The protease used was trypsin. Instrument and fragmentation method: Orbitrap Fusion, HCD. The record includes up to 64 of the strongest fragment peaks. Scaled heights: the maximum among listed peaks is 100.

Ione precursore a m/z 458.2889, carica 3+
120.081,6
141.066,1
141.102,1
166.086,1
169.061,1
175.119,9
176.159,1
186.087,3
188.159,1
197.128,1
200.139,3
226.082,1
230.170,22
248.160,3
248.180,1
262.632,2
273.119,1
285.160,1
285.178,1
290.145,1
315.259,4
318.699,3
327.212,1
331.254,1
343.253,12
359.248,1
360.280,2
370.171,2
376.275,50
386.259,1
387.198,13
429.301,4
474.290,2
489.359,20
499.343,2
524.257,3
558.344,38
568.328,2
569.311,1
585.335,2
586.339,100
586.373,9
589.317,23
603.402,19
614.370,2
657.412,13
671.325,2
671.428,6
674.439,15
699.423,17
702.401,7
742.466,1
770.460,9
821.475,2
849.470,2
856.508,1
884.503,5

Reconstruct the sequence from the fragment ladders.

The precursor ion at m/z 458.2889 carries charge 3+, so its neutral mass is 1371.845 Da.

y ladder from the C-terminus, baseline water + proton = 19.018:
y1 376.275: +357.257 = K(+229.16)
y2 489.359: +113.084 = L/I
y3 603.402: +114.043 = N
y4 674.439: +71.037 = A
MH+ exceeds the last y ion by 698.41, corresponding to a gap, left open

Starting from a proton (1.007), the b series reads from the N-terminus:
b1 343.253: +342.246 = L/I with the terminal +229.16
b3 586.339: +243.086 = a gap, perhaps D + Q, or E + N, or G + W
b4 699.423: +113.084 = L/I
b5 770.460: +71.037 = A
b6 884.503: +114.043 = N
The gap from the last b ion to the whole peptide (MH+, less water) is 470.34, which corresponds to a gap, perhaps K(+229.16) + L/I

Reading, N- to C-terminus: [+229.1629]-L[gap 243.086]LANLK[+229.1629] (unresolved stretches are given as masses). L stands for leucine or isoleucine, which have the same mass.

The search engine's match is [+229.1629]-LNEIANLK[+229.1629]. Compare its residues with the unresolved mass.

Gap 243.086 -> NE (243.086)
Total: 1371.849 Da calculated, 1371.845 Da from the precursor.

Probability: 0.99
Annotation:
586.339: b3
376.275: y1
558.344: a3
230.170: intact tag
489.359: y2
603.402: y3
699.423: b4
674.439: y4
657.412: y4-NH3
343.253: b1
586.373: y3-NH3
770.460: b5
671.428: a4
884.503: b6
315.259: a1
429.301: a2
186.087: int. AN
568.328: b3-H2O
359.248: y1-NH3
742.466: a5
856.508: a6
569.311: b3-NH3